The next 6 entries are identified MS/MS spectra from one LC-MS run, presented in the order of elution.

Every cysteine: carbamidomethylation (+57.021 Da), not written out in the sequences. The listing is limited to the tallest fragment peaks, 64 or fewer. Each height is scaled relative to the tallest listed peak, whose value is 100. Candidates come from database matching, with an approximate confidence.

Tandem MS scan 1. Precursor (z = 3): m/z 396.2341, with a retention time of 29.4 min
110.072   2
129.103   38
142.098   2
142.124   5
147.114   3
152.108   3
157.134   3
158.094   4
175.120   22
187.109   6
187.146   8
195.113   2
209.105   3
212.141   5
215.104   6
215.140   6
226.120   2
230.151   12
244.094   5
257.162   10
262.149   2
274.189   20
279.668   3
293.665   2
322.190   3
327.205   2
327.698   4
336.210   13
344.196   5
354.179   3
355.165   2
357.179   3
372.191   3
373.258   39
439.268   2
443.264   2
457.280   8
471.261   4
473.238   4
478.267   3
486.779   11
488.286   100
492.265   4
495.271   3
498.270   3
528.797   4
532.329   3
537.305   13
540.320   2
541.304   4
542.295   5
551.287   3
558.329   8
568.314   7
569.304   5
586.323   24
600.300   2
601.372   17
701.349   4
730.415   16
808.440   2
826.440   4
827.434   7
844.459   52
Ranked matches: {"LTKNEIDVVR": "high"}
PTMs: none; Precursor error: +7.3 ppm; Observed mass: 1185.680 Da
Annotated peaks:
m/z 158.094: y1-NH3
m/z 175.120: y1
m/z 187.109: internal DV-CO
m/z 187.146: a2
m/z 212.141: internal TK-H2O
m/z 215.104: internal DV
m/z 215.140: b2
m/z 230.151: internal TK
m/z 244.094: internal NE
m/z 257.162: y2-NH3
m/z 274.189: y2
m/z 293.665: b5++
m/z 344.196: internal TKN
m/z 354.179: internal KNE-H2O
m/z 357.179: internal NEI
m/z 372.191: internal KNE
m/z 373.258: y3
m/z 439.268: b4-H2O
m/z 457.280: b4
m/z 471.261: y4-NH3
m/z 473.238: internal TKNE
m/z 478.267: y8-NH3++
m/z 486.779: y8++
m/z 488.286: y4
m/z 528.797: y9-NH3++
m/z 537.305: y9++
m/z 558.329: a5
m/z 568.314: b5-H2O
m/z 586.323: b5
m/z 601.372: y5
m/z 730.415: y6
m/z 826.440: y7-H2O
m/z 827.434: y7-NH3
m/z 844.459: y7

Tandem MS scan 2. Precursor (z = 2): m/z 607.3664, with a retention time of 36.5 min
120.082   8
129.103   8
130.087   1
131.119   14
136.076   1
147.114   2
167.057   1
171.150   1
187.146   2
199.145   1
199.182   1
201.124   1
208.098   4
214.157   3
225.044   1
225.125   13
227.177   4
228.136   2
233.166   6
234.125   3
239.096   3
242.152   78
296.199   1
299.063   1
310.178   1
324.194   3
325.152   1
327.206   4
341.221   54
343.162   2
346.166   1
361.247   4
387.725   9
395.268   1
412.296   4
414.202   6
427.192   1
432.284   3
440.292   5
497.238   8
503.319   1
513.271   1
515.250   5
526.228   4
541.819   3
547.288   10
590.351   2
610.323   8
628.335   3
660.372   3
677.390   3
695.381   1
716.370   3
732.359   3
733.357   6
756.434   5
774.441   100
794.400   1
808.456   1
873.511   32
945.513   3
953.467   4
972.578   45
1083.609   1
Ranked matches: {"LQVVPSSAATIK": "high"}
PTMs: none; Precursor error: +8.6 ppm; Observed mass: 1212.718 Da
Annotated peaks:
m/z 129.103: y1-H2O
m/z 130.087: y1-NH3
m/z 147.114: y1
m/z 171.150: internal VV-CO
m/z 199.145: internal VV
m/z 214.157: a2
m/z 225.125: b2-NH3
m/z 228.136: internal QV
m/z 242.152: b2
m/z 296.199: internal VVP
m/z 324.194: b3-NH3
m/z 327.206: internal QVV
m/z 341.221: b3
m/z 343.162: internal PSSA
m/z 361.247: y3
m/z 387.725: y8++
m/z 412.296: a4
m/z 414.202: internal PSSAA
m/z 432.284: y4
m/z 440.292: b4
m/z 503.319: y5
m/z 515.250: internal PSSAAT
m/z 541.819: y11-H2O++
m/z 590.351: y6
m/z 677.390: y7
m/z 756.434: y8-H2O
m/z 774.441: y8
m/z 873.511: y9
m/z 972.578: y10
m/z 1083.609: y11-NH3

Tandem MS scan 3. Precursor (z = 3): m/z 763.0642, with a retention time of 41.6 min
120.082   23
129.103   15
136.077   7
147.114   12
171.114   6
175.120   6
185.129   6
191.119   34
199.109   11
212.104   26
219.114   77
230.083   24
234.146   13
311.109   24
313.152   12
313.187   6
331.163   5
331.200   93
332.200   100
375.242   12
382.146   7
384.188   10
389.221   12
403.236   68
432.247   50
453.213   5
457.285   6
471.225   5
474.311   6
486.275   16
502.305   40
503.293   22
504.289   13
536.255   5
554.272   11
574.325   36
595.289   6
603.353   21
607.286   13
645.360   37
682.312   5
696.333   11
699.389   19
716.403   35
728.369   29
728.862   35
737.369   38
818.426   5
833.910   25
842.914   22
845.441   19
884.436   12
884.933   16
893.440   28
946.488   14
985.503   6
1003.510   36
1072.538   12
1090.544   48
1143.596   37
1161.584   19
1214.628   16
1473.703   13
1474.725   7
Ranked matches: {"AFLAVTPNPGSAASGTEAAAATPSK": "high"}
PTMs: none; Precursor error: +9.4 ppm; Observed mass: 2286.171 Da
Annotated peaks:
m/z 120.082: imm. F
m/z 129.103: y1-H2O
m/z 147.114: y1
m/z 171.114: internal AV
m/z 185.129: internal LA
m/z 191.119: a2
m/z 199.109: internal TP
m/z 212.104: internal PN
m/z 219.114: b2
m/z 234.146: y2
m/z 313.152: internal TPN
m/z 313.187: y3-H2O
m/z 331.200: y3
m/z 332.200: b3
m/z 375.242: a4
m/z 384.188: internal PGSAA
m/z 403.236: b4
m/z 432.247: y4
m/z 453.213: internal PNPGS
m/z 471.225: internal PGSAAS
m/z 474.311: a5
m/z 502.305: b5
m/z 574.325: y6
m/z 603.353: b6
m/z 645.360: y7
m/z 716.403: y8
m/z 728.369: y17-H2O++
m/z 728.862: y17-NH3++
m/z 737.369: y17++
m/z 833.910: y19-H2O++
m/z 842.914: y19++
m/z 845.441: y9
m/z 884.436: y20-H2O++
m/z 884.933: y20-NH3++
m/z 893.440: y20++
m/z 946.488: y10
m/z 985.503: y11-H2O
m/z 1003.510: y11
m/z 1072.538: y12-H2O
m/z 1090.544: y12
m/z 1161.584: y13

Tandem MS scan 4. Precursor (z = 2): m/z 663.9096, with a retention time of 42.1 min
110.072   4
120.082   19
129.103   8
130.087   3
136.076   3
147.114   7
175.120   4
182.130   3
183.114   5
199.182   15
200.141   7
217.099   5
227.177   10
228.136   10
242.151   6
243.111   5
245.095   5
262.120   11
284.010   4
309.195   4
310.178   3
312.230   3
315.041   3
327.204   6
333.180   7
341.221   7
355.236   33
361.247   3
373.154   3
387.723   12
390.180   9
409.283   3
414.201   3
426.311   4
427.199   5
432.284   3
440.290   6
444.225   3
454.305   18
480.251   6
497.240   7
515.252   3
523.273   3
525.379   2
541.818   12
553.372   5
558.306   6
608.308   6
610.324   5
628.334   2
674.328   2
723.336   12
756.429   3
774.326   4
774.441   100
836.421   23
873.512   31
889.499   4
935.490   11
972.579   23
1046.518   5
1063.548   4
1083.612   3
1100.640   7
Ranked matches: {"LLQVVPSSAATIK": "high"}
PTMs: none; Precursor error: +9.6 ppm; Observed mass: 1325.805 Da
Annotated peaks:
m/z 129.103: y1-H2O
m/z 130.087: y1-NH3
m/z 147.114: y1
m/z 199.182: a2
m/z 200.141: internal QV-CO
m/z 227.177: b2
m/z 228.136: internal QV
m/z 242.151: internal LQ
m/z 327.204: internal QVV
m/z 341.221: internal LQV
m/z 355.236: b3
m/z 361.247: y3
m/z 387.723: y8++
m/z 414.201: internal PSSAA
m/z 426.311: a4
m/z 432.284: y4
m/z 440.290: internal LQVV
m/z 454.305: b4
m/z 515.252: internal PSSAAT
m/z 525.379: a5
m/z 541.818: y11-H2O++
m/z 553.372: b5
m/z 756.429: y8-H2O
m/z 774.441: y8
m/z 873.512: y9
m/z 972.579: y10
m/z 1083.612: y11-NH3
m/z 1100.640: y11

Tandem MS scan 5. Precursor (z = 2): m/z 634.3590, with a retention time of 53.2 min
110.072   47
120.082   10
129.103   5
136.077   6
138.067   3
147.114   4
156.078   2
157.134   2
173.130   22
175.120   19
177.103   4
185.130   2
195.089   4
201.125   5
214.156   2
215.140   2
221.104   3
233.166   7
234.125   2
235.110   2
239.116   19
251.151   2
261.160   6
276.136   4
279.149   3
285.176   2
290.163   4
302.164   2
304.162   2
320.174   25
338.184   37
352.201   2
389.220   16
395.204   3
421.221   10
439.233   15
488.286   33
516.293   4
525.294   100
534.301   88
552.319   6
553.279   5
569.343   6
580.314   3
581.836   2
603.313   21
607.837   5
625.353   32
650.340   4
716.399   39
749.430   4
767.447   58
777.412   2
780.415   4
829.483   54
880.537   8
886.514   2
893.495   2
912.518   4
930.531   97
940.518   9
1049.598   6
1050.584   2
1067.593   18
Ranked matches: {"SIHTLLDALER": "high"}
PTMs: none; Precursor error: +8.1 ppm; Observed mass: 1266.703 Da
Annotated peaks:
m/z 110.072: imm. H
m/z 157.134: internal AL-CO
m/z 173.130: a2
m/z 175.120: y1
m/z 185.130: internal AL
m/z 201.125: b2
m/z 215.140: internal TL
m/z 221.104: internal HT-H2O
m/z 239.116: internal HT
m/z 251.151: internal IH
m/z 302.164: y5++
m/z 304.162: y2
m/z 320.174: b3-H2O
m/z 338.184: b3
m/z 352.201: internal IHT
m/z 421.221: b4-H2O
m/z 439.233: b4
m/z 488.286: y4
m/z 525.294: y9-H2O++
m/z 534.301: y9++
m/z 552.319: b5
m/z 581.836: y10-H2O++
m/z 603.313: y5
m/z 625.353: prec-H2O++
m/z 716.399: y6
m/z 829.483: y7
m/z 912.518: y8-H2O
m/z 930.531: y8
m/z 1067.593: y9

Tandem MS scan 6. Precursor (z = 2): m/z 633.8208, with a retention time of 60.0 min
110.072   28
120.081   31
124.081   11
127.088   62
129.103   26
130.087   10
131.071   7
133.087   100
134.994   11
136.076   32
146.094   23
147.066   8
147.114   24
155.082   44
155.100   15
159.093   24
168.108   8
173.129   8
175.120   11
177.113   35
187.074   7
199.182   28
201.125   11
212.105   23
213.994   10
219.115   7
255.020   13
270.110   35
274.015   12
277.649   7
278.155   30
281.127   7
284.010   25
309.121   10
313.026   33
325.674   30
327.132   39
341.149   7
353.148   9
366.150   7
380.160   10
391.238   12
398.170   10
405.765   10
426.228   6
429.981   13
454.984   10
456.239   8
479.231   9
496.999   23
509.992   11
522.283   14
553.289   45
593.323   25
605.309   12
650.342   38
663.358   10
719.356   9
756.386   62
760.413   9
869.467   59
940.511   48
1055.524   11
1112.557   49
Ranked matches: {"GPGDALYAMLMK": "high"}
PTMs: none; Precursor error: +9.6 ppm; Observed mass: 1265.627 Da
Annotated peaks:
m/z 127.088: a2
m/z 129.103: y1-H2O
m/z 130.087: y1-NH3
m/z 136.076: imm. Y
m/z 147.114: y1
m/z 155.082: b2
m/z 187.074: internal DA
m/z 212.105: b3
m/z 270.110: internal PGD
m/z 278.155: y2
m/z 309.121: b4-H2O
m/z 327.132: b4
m/z 341.149: internal PGDA
m/z 366.150: internal YAM
m/z 380.160: b5-H2O
m/z 391.238: y3
m/z 398.170: b5
m/z 522.283: y4
m/z 593.323: y5
m/z 605.309: y11++
m/z 756.386: y6
m/z 869.467: y7
m/z 940.511: y8
m/z 1055.524: y9
m/z 1112.557: y10

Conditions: Organism of origin: Homo sapiens. The experiment used HCD for fragmentation.